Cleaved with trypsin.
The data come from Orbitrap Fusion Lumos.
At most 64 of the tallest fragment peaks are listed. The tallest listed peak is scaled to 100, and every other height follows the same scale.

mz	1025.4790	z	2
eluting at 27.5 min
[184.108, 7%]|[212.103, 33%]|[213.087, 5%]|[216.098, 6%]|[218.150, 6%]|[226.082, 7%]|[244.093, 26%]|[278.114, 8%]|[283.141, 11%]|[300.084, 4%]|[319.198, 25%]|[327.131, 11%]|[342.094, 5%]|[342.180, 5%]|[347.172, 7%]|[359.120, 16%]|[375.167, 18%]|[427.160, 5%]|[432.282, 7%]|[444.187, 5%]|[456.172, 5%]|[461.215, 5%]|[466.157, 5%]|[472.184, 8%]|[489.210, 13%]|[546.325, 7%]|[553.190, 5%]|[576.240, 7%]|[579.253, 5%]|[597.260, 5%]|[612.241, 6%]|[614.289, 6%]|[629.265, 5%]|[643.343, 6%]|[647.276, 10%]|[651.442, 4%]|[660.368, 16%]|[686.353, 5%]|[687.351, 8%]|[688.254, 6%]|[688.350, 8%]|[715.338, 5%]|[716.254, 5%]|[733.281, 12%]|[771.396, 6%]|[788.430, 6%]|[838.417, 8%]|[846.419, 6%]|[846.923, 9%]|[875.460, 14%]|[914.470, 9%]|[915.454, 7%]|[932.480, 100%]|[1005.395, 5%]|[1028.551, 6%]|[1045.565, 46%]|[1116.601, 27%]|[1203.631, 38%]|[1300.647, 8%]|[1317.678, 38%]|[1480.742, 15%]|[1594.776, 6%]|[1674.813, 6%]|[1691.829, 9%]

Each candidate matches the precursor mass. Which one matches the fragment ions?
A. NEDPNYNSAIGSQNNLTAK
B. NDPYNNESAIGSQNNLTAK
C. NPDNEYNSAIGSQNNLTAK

A - NEDPNYNSAIGSQNNLTAK. Matches among the b and y ions: 21 for A, 13 for B and 17 for C.

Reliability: high, 99%
What each peak is:
| m/z | ion |
|---|---|
| 932.480 | y9 |
| 1045.565 | y10 |
| 1317.678 | y13 |
| 1203.631 | y12 |
| 212.103 | internal PN |
| 1116.601 | y11 |
| 244.093 | b2 |
| 319.198 | y3 |
| 375.167 | internal PNY |
| 359.120 | b3 |
| 660.368 | y6 |
| 1480.742 | y14 |
| 875.460 | y8 |
| 489.210 | internal PNYN |
| 733.281 | b6 |
| 327.131 | internal DPN |
| 647.276 | internal PNYNSA |
| 914.470 | y9-H2O |
| 1691.829 | y16 |
| 846.923 | y16^2+i |
| 278.114 | internal NY |
| 1300.647 | y13-NH3 |
| 432.282 | y4 |
| 546.325 | y5 |
| 576.240 | internal PNYNS |
| 915.454 | y9-NH3 |
| 226.082 | b2-H2O |
| 184.108 | internal PN-CO |
| 1594.776 | y15 |
| 846.419 | y16^2 |
| 771.396 | y7-NH3 |
| 218.150 | y2 |
| 788.430 | y7 |
| 1674.813 | y16-NH3 |
| 216.098 | a2 |
| 643.343 | y6-NH3 |
| 444.187 | internal SQNN |
| 456.172 | b4 |
| 213.087 | internal DP |
| 1005.395 | b9 |
| 342.094 | b3-NH3 |
| 553.190 | b5-NH3 |
| 716.254 | b6-NH3 |
| 342.180 | internal NNL |